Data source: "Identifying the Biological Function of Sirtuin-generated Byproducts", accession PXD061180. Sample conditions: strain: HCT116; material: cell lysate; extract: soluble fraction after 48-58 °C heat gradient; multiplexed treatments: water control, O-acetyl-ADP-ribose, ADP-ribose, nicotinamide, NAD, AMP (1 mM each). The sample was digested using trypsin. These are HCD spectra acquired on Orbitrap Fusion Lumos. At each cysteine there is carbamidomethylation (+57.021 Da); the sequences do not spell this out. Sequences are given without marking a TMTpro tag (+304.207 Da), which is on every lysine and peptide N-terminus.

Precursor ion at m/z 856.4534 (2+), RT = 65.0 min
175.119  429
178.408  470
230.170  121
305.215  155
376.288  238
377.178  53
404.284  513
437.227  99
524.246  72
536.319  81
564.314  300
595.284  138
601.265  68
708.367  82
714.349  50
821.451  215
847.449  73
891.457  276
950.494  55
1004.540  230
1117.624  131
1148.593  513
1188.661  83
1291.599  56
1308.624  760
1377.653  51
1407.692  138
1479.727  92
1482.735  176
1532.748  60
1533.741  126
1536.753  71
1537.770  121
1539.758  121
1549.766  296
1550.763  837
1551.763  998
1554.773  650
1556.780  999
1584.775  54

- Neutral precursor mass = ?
  By the relation M = (m/z − 1.00728) × 2, M is 1710.892 Da.

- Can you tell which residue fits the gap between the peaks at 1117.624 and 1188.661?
  The step is 71.037; alanine (A) has residue mass 71.037 and matches it.

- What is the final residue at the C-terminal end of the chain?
  R (arginine).

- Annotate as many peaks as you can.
  * 175.119 = y1 +R
* 377.178 = y3 +SD
* 524.246 = y4 +F
* 595.284 = y5 +A
* 708.367 = y6 +I
* 821.451 = y7 +I
* 950.494 = y8 +E
* 1148.593 = y10 +PT
* 1308.624 = y11 +C
* 404.284 = b1 +V
* 564.314 = b2 +C
* 891.457 = b5 +PTE
* 1004.540 = b6 +I
* 1117.624 = b7 +I
* 1188.661 = b8 +A
* 1291.599 = y11-NH3
* 376.288 = a1
* 536.319 = a2
* 847.449 = precursor-H2O++
* 305.215 = whole tag

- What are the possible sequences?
    VCPTEIIAFSDR (99%)

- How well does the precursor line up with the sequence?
  The deviation from the calculated m/z of 856.4540 is -0.8 ppm.

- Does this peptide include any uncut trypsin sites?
  No site was missed.

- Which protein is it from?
  Peroxiredoxin-1 (PRDX1, Q06830), residues 51 to 62.

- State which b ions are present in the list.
  b1, b2, b5, b6, b7 and b8.